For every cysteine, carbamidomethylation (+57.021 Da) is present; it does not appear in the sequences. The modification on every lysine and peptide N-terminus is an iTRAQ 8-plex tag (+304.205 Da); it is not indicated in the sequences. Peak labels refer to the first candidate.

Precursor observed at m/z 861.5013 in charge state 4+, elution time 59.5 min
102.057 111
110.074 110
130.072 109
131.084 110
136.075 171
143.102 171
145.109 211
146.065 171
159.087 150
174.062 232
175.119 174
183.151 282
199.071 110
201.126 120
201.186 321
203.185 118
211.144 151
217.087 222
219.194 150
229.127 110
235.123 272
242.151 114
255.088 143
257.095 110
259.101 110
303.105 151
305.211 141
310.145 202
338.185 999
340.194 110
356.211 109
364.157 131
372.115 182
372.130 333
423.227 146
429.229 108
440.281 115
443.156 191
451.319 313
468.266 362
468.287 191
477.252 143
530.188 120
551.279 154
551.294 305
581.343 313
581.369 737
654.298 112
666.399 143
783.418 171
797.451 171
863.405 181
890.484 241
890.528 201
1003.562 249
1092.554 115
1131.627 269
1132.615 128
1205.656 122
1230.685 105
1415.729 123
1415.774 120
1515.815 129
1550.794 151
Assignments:
- y1 +K, 451.319
- y3 +TN, 666.399
- y4 +M, 797.451
- y10, 1515.815
- b1 +Y, 468.266
- b2 +L, 581.369
- b5 +PPD, 890.484
- b6 +L, 1003.562
- b7 +Q, 1131.627
- b8 +V, 1230.685
- a1, 440.281
- PHE internal, 364.157
- PPDLQ internal, 551.279
- H immonium, 110.074
- Y immonium, 136.075
- intact tag, 305.211
Peptide call: YLPPDLQVVLISATLPHEILEMTNK
Est. probability: 0.90
Chemical formula: C144[13C]14H260N36[15N]2O44S; Precursor error: +10.3 ppm; Share of listed intensity explained: 29%; Cleavages seen: 10 of 24; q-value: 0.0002; Precursor neutral mass: 3441.976 Da; Order not fixed by the main ion series: P3-D5, V9-L15, P16-E21, T23-N24

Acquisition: The biological material was derived from Arachis hypogaea. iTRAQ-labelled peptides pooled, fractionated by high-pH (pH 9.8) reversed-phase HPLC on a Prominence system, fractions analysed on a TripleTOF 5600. Digestion was done with trypsin. Measurements were performed with TripleTOF 5600 as the instrument.